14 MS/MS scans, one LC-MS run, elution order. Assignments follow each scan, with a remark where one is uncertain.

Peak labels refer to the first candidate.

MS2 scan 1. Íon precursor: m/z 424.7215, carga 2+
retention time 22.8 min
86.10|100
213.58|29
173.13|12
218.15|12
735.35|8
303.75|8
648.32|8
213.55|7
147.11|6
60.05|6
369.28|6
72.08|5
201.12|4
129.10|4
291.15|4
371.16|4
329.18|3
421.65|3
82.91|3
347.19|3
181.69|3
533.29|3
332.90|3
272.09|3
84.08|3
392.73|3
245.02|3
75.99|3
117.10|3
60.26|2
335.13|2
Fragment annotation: 147.11 (y1) | 218.15 (y2) | 347.19 (y3) | 533.29 (y5) | 648.32 (y6) | 735.35 (y7) | 201.12 (b2) | 129.10 (y1-H2O) | 329.18 (y3-H2O) | 173.13 (a2) | 60.05 (Imm-S) | 72.08 (Imm-V) | 84.08 (Imm-K-NH3) | 86.10 (Imm-L/I)
Leading candidate: LSDSVEAK
Match confidence: 0.99
Molecular formula: C35H61N9O15; Precursor mass error: -0.3 ppm; Matched intensity: 67%; Observed mass: 847.428 Da

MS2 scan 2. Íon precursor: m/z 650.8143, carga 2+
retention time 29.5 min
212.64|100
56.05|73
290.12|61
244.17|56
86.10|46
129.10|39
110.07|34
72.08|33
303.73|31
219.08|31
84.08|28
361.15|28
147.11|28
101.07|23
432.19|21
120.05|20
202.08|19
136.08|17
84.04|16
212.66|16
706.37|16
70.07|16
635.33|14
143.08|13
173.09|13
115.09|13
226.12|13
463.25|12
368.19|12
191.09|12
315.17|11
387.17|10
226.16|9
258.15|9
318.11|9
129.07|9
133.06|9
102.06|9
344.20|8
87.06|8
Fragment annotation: 147.11 (y1) | 463.25 (y4) | 706.37 (y7) | 143.08 (b2) | 290.12 (b3) | 361.15 (b4) | 432.19 (b5) | 129.10 (y1-H2O) | 344.20 (y3-H2O) | 226.12 (b3-CH4SO) | 368.19 (b5-CH4SO) | 115.09 (a2) | 84.04 (Imm-Q-NH3) | 84.08 (Imm-K-NH3) | 101.07 (Imm-Q) | 136.08 (Imm-Y)
Leading candidate: AAM(ox)AAYATATQSK
Match confidence: 0.99
Molecular formula: C54H89N15O20S; Precursor mass error: +0.9 ppm; Matched intensity: 37%; Observed mass: 1299.614 Da

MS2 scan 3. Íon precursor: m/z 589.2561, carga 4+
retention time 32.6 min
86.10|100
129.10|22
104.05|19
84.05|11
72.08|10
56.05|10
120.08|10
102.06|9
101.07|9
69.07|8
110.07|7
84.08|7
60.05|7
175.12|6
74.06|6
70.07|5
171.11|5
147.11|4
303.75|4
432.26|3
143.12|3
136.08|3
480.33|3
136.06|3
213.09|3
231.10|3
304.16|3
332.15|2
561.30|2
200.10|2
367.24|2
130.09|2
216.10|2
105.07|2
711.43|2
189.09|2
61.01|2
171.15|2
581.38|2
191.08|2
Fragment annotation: 175.12 (y1) | 304.16 (y2) | 432.26 (y3) | 561.30 (y4) | 171.11 (b2) | 143.12 (a2) | 213.09 (int(ET-H2O)) | 216.10 (int(SQ)) | 231.10 (int(ET)) | 60.05 (Imm-S) | 74.06 (Imm-T) | 84.05 (Imm-E-H2O) | 84.08 (Imm-K-NH3) | 86.10 (Imm-L/I) | 101.07 (Imm-Q) | 102.06 (Imm-E) | 104.05 (Imm-M) | 110.07 (Imm-H) | 120.08 (Imm-F)
Leading candidate: IGETHDGASQMDFM(ox)EQEKER
Match confidence: 0.55
Other contenders: IGETHDGASQM(ox)DFMEQEKER, probability 0.35
Observed mass: 2352.995 Da

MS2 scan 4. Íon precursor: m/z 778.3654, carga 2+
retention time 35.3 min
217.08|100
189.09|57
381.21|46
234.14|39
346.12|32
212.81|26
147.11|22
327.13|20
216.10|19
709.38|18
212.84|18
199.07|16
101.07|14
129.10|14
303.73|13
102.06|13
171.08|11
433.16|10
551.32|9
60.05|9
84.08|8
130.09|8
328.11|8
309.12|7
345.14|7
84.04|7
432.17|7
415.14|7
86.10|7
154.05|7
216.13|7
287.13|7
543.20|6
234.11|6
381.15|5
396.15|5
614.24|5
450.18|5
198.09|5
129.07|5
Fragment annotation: 147.11 (y1) | 234.14 (y2) | 381.21 (y3) | 551.32 (y5) | 217.08 (b2) | 346.12 (b3) | 433.16 (b4) | 129.10 (y1-H2O) | 130.09 (y1-NH3) | 216.13 (y2-H2O) | 199.07 (b2-H2O) | 328.11 (b3-H2O) | 415.14 (b4-H2O) | 543.20 (b5-H2O) | 614.24 (b6-H2O) | 60.05 (a1) | 189.09 (a2) | 198.09 (int(SQ-H2O)) | 216.10 (int(SQ)) | 287.13 (int(SQA)) | 327.13 (int(ESQ-H2O)) | 345.14 (int(ESQ)) | 84.04 (Imm-E-H2O) | 84.08 (Imm-K-NH3) | 86.10 (Imm-L/I) | 101.07 (Imm-Q) | 102.06 (Imm-E)
Leading candidate: SEESQASQGTGIFSK
Match confidence: 0.99
Molecular formula: C64H102N18O27; Precursor mass error: +0.0 ppm; Matched intensity: 79%; Observed mass: 1554.716 Da

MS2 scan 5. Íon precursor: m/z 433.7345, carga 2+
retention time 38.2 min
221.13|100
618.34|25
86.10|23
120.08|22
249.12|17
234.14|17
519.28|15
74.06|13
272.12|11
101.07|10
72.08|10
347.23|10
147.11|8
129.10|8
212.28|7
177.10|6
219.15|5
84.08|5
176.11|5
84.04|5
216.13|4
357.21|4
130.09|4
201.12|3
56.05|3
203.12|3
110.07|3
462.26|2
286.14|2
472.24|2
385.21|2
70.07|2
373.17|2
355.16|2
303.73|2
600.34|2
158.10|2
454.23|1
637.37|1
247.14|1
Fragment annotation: 147.11 (y1) | 234.14 (y2) | 347.23 (y3) | 462.26 (y4) | 519.28 (y5) | 618.34 (y6) | 249.12 (b2) | 129.10 (y1-H2O) | 130.09 (y1-NH3) | 216.13 (y2-H2O) | 600.34 (y6-H2O) | 74.06 (a1) | 221.13 (a2) | 201.12 (int(LS)) | 219.15 (int(FV-CO)) | 247.14 (int(FV)) | 272.12 (int(VGD)) | 286.14 (int(GDL)) | 373.17 (int(GDLS)) | 385.21 (int(VGDL)) | 72.08 (Imm-V) | 84.08 (Imm-K-NH3) | 86.10 (Imm-L/I) | 120.08 (Imm-F)
Leading candidate: TFVGDLSK
Match confidence: 0.99
Molecular formula: C39H63N9O13; Precursor mass error: -0.1 ppm; Matched intensity: 85%; Observed mass: 865.454 Da

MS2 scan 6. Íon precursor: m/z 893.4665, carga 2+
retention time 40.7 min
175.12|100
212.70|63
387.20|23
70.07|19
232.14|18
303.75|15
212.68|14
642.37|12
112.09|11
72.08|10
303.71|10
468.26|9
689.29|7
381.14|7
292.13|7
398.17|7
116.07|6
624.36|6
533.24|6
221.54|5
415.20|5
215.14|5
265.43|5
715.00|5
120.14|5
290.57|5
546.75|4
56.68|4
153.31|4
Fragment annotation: 175.12 (y1) | 387.20 (y3) | 642.37 (y5) | 415.20 (b5) | 624.36 (y5-H2O) | 398.17 (b5-NH3) | 689.29 (b7-NH3) | 468.26 (int(VRPD)) | 70.07 (Imm-P) | 72.08 (Imm-V) | 112.09 (Imm-R-NH3)
Leading candidate: VGGSNYQVPIEVRPDR
Match confidence: 0.90
Molecular formula: C77H124N24O25; Precursor mass error: +0.8 ppm; Matched intensity: 53%; Observed mass: 1784.918 Da

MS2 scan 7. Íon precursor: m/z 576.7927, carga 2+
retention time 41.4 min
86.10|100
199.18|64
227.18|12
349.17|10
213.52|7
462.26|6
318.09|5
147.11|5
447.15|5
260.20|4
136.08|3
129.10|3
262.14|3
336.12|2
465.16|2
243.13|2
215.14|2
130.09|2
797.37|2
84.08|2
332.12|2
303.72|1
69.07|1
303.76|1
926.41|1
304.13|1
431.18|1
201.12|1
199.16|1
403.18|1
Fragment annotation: 147.11 (y1) | 262.14 (y2) | 349.17 (y3) | 462.26 (y4) | 797.37 (y7) | 926.41 (y8) | 227.18 (b2) | 129.10 (y1-H2O) | 130.09 (y1-NH3) | 199.18 (a2) | 201.12 (int(LS)) | 215.14 (int(IE-CO)) | 243.13 (int(IE)) | 336.12 (int(GYD)) | 431.18 (int(DLSD)) | 465.16 (int(EGYD)) | 84.08 (Imm-K-NH3) | 86.10 (Imm-L/I) | 136.08 (Imm-Y)
Leading candidate: LIEGYDLSDK
Match confidence: 0.99
Molecular formula: C51H81N11O19; Precursor mass error: -0.1 ppm; Matched intensity: 88%; Observed mass: 1151.571 Da

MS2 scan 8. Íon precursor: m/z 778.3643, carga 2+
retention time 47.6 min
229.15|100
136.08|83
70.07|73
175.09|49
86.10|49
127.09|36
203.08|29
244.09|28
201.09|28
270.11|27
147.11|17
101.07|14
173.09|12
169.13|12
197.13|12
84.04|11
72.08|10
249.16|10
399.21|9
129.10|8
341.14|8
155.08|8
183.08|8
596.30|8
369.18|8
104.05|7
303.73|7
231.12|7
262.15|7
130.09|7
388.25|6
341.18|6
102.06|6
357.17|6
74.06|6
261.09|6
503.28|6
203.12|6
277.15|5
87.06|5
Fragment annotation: 147.11 (y1) | 388.25 (y3) | 503.28 (y4) | 203.08 (b2) | 129.10 (y1-H2O) | 130.09 (y1-NH3) | 175.09 (a2) | 74.06 (Imm-T) | 84.04 (Imm-E-H2O) | 86.10 (Imm-L/I) | 101.07 (Imm-Q) | 102.06 (Imm-E) | 104.05 (Imm-M)
Leading candidate: AMEGTALTM(ox)MDQLK
Match confidence: 0.50
Other contenders: AMEGTALTMM(ox)DQLK, probability 0.40
Observed mass: 1554.714 Da

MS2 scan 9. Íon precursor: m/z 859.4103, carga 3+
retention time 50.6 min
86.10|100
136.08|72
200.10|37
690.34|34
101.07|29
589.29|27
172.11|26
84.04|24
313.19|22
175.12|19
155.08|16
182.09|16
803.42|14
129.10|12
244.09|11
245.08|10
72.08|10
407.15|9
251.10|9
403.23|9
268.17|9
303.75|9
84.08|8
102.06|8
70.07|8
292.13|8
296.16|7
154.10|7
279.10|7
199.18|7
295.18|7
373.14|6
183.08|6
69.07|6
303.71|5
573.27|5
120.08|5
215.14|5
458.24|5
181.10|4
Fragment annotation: 175.12 (y1) | 403.23 (y3) | 589.29 (y5) | 690.34 (y6) | 803.42 (y7) | 200.10 (b2) | 313.19 (b3) | 182.09 (b2-H2O) | 183.08 (b2-NH3) | 295.18 (b3-H2O) | 296.16 (b3-NH3) | 458.24 (b4-H2O) | 573.27 (b5-H2O) | 101.07 (a1) | 172.11 (a2) | 215.14 (int(IT)) | 244.09 (int(QD)) | 245.08 (int(DE)) | 251.10 (int(YD-CO)) | 279.10 (int(YD)) | 292.13 (int(YQ)) | 373.14 (int(QDE)) | 72.08 (Imm-V) | 84.04 (Imm-E-H2O) | 84.08 (Imm-K-NH3) | 86.10 (Imm-L/I) | 102.06 (Imm-E) | 136.08 (Imm-Y)
Leading candidate: QAIYDKYQDYQDEIITGEVER
Match confidence: 0.90
Molecular formula: C113H170N28O41; Precursor mass error: +0.5 ppm; Matched intensity: 85%; Observed mass: 2575.209 Da

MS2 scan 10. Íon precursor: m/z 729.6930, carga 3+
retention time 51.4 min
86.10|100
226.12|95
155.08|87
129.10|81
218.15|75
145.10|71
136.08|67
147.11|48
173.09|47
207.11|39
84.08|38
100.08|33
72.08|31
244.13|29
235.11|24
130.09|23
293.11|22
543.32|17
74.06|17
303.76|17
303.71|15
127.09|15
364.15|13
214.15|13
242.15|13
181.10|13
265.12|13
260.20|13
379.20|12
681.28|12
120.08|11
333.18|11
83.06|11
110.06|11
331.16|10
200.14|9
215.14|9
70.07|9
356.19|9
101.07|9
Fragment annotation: 147.11 (y1) | 74.06 (y1^2) | 218.15 (y2) | 333.18 (y3) | 173.09 (b2) | 244.13 (b3) | 129.10 (y1-H2O) | 130.09 (y1-NH3) | 200.14 (y2-H2O) | 155.08 (b2-H2O) | 226.12 (b3-H2O) | 145.10 (a2) | 207.11 (int(AY-CO)) | 215.14 (int(LT)) | 235.11 (int(AY)) | 265.12 (int(TY)) | 293.11 (int(YE)) | 364.15 (int(AYE)) | 70.07 (Imm-P) | 84.08 (Imm-K-NH3) | 86.10 (Imm-L/I) | 136.08 (Imm-Y)
Leading candidate: ATAYELTYIIRPDM(ox)EADAK
Match confidence: 0.90
Molecular formula: C96H151N23O33S; Precursor mass error: +0.3 ppm; Matched intensity: 78%; Observed mass: 2186.057 Da

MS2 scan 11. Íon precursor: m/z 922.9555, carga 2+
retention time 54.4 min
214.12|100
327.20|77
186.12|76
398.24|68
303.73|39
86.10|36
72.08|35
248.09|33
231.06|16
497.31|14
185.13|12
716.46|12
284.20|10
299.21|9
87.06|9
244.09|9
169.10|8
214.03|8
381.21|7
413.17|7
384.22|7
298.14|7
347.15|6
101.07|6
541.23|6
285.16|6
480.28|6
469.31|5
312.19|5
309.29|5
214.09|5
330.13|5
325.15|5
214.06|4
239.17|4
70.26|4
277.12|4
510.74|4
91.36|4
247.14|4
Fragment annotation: 248.09 (y2) | 347.15 (y3) | 214.12 (b2) | 327.20 (b3) | 398.24 (b4) | 497.31 (b5) | 231.06 (y2-NH3) | 330.13 (y3-NH3) | 381.21 (b4-NH3) | 480.28 (b5-NH3) | 87.06 (a1) | 186.12 (a2) | 299.21 (a3) | 469.31 (a5) | 169.10 (int(PA)) | 185.13 (int(LA)) | 244.09 (int(DQ)) | 247.14 (int(VF)) | 277.12 (int(FE)) | 284.20 (int(VLA)) | 298.14 (int(PAE)) | 413.17 (int(PAED)) | 541.23 (int(PAEDQ)) | 72.08 (Imm-V) | 86.10 (Imm-L/I) | 101.07 (Imm-Q)
Leading candidate: NVLAVFEGKPAEDQVND
Match confidence: 0.90
Molecular formula: C80H125N21O29; Precursor mass error: +0.7 ppm; Matched intensity: 84%; Observed mass: 1843.896 Da

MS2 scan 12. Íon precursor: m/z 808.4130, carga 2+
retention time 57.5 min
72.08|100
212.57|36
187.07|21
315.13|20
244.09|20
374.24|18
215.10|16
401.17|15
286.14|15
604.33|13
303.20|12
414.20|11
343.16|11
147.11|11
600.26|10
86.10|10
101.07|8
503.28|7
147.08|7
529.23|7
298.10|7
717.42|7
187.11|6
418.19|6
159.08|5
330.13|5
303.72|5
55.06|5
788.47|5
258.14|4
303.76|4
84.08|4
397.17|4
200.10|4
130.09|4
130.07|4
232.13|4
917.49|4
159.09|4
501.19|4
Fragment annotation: 147.11 (y1) | 303.20 (y3) | 374.24 (y4) | 503.28 (y5) | 604.33 (y6) | 717.42 (y7) | 917.49 (y9) | 187.07 (b2) | 286.14 (b3) | 401.17 (b4) | 529.23 (b5) | 600.26 (b6) | 130.09 (y1-NH3) | 159.08 (a2) | 258.14 (a3) | 187.11 (int(DV-CO)) | 200.10 (int(QA)) | 215.10 (int(DV)) | 244.09 (int(DQ)) | 315.13 (int(DQA)) | 330.13 (int(DVD)) | 343.16 (int(VDQ)) | 414.20 (int(VDQA)) | 72.08 (Imm-V) | 84.08 (Imm-K-NH3) | 86.10 (Imm-L/I) | 101.07 (Imm-Q)
Leading candidate: ADVDQAVEALTEAGVK
Match confidence: 0.99
Molecular formula: C68H114N18O27; Precursor mass error: +0.8 ppm; Matched intensity: 80%; Observed mass: 1614.811 Da

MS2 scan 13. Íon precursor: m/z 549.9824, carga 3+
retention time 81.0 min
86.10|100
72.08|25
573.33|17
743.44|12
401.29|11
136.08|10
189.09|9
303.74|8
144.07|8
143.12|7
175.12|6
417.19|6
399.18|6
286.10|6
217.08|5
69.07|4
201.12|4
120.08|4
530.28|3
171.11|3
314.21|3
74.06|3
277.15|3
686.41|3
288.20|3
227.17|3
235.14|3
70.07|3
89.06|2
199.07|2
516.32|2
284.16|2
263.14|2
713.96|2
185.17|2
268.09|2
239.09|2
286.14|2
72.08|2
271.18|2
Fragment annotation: 175.12 (y1) | 288.20 (y2) | 401.29 (y3) | 573.33 (y5) | 686.41 (y6) | 743.44 (y7) | 217.08 (b2) | 417.19 (b4) | 530.28 (b5) | 271.18 (y2-NH3) | 199.07 (b2-H2O) | 286.10 (b3-H2O) | 399.18 (b4-H2O) | 189.09 (a2) | 143.12 (int(IG-CO)) | 171.11 (int(IG)) | 201.12 (int(SL)) | 227.17 (int(LI)) | 235.14 (int(YV-CO)) | 263.14 (int(YV)) | 277.15 (int(IY)) | 286.14 (int(LGD)) | 314.21 (int(SLI)) | 72.08 (Imm-V) | 74.06 (Imm-T) | 86.10 (Imm-L/I) | 136.08 (Imm-Y)
Leading candidate: DTSLIYVIGLGDILR
Match confidence: 0.99
Molecular formula: C75H126N18O23; Precursor mass error: +0.6 ppm; Matched intensity: 86%; Observed mass: 1646.925 Da

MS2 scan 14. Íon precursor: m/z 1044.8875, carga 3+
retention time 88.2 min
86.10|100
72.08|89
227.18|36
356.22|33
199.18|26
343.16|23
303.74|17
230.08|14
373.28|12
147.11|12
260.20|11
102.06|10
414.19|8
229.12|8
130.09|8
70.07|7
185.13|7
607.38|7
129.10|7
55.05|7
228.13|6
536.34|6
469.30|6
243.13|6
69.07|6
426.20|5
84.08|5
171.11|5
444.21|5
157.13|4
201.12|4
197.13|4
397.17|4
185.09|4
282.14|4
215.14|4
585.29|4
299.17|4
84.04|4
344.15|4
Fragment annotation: 147.11 (y1) | 260.20 (y2) | 373.28 (y3) | 536.34 (y4) | 607.38 (y5) | 227.18 (b2) | 356.22 (b3) | 469.30 (b4) | 129.10 (y1-H2O) | 130.09 (y1-NH3) | 199.18 (a2) | 157.13 (int(AI-CO)) | 171.11 (int(LG)) | 185.09 (int(SP)) | 185.13 (int(AI)) | 197.13 (int(LT-H2O)) | 201.12 (int(VE-CO)) | 215.14 (int(LT)) | 228.13 (int(IN)) | 229.12 (int(VE)) | 230.08 (int(ND)) | 243.13 (int(LE)) | 299.17 (int(AIN)) | 343.16 (int(IND)) | 414.19 (int(AIND)) | 444.21 (int(NDLT)) | 70.07 (Imm-P) | 72.08 (Imm-V) | 84.04 (Imm-E-H2O) | 84.08 (Imm-K-NH3) | 86.10 (Imm-L/I) | 102.06 (Imm-E)
Leading candidate: ILELGDSAADVEVAAINDLTSPSMLAYLLK
Match confidence: 0.90
Molecular formula: C139H230N32O47S; Precursor mass error: +3.0 ppm; Matched intensity: 91%; Observed mass: 3131.641 Da

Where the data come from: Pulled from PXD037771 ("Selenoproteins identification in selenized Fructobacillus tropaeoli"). Sample origin: Fructobacillus tropaeoli. The sample: strain: CRL 2034; material: cell-free extract; medium: MRSf; time: 24 h growth; extract: size-exclusion chromatography selenium peak fraction, trypsin digest. Protease used: trypsin. For these measurements the instrument was Q Exactive HF and fragmentation was done by HCD.